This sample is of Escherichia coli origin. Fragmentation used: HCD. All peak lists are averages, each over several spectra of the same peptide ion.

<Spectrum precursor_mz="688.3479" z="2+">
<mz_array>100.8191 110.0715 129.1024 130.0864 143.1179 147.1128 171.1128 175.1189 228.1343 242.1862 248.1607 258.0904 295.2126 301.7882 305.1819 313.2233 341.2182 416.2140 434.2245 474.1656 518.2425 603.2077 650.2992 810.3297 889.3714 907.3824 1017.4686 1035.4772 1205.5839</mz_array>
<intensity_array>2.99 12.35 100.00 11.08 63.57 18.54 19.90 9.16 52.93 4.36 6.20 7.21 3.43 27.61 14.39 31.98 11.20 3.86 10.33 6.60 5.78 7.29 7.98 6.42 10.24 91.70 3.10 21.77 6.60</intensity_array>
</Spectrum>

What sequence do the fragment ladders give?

The precursor has m/z 688.3479 and charge 2+, which gives a neutral mass of 1374.681 Da.

With water plus a proton (19.018) as the starting point, the y ladder from the C-terminus reads:
y1 147.1128: +128.0950 = K
y2 248.1607: +101.0479 = T
y3 305.1819: +57.0212 = G
y4 434.2245: +129.0426 = E
y6 650.2992: +216.0747 = maybe C + L/I, or D + T, or E + S; order not shown
y? 810.3297: +160.0305 = maybe C + G; order not shown
y? 907.3824: +97.0527 = P
y? 1035.4772: +128.0948 = K
y? 1205.5839: +170.1067 = maybe A + V, or G + L/I; order not shown
MH+ - last y ion: 170.10 = maybe A + V, or G + L/I; order not shown

b series, N-terminal end first, starting from the mass of a proton (1.007):
b2 171.1128: +170.1055 = maybe A + V, or G + L/I; order not shown
b3 228.1343: +57.0215 = G
b4 341.2182: +113.0839 = L/I

Putting the steps together: [170.1055 Da]GLKP[160.0305 Da][216.0747 Da]EGTK. This is not a full sequence. Any L could be I.

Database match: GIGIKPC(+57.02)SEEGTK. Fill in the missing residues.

170.1055 Da is GI, whose residues add up to 170.106.
160.0305 Da is C(+57.02), whose residues add up to 160.031.
216.0747 Da is SE, whose residues add up to 216.075.
Total: 1374.681 Da calculated, 1374.681 Da from the precursor.

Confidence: 99%
Fragment assignments: 147.1128 (y1), 248.1607 (y2), 305.1819 (y3), 434.2245 (y4), 650.2992 (y6), 810.3297 (y7), 907.3824 (y8), 1035.4772 (y9), 518.2425 (y9²⁺), 1205.5839 (y11), 171.1128 (b2), 228.1343 (b3), 341.2182 (b4), 129.1024 (y1-H2O), 130.0864 (y1-NH3), 416.2140 (y4-H2O), 889.3714 (y8-H2O), 1017.4686 (y9-H2O), 143.1179 (a2), 313.2233 (a4), 242.1862 (internal-IK), 258.0904 (internal-PC(+57.02)), 474.1656 (internal-PC(+57.02)SE), 603.2077 (internal-PC(+57.02)SEE)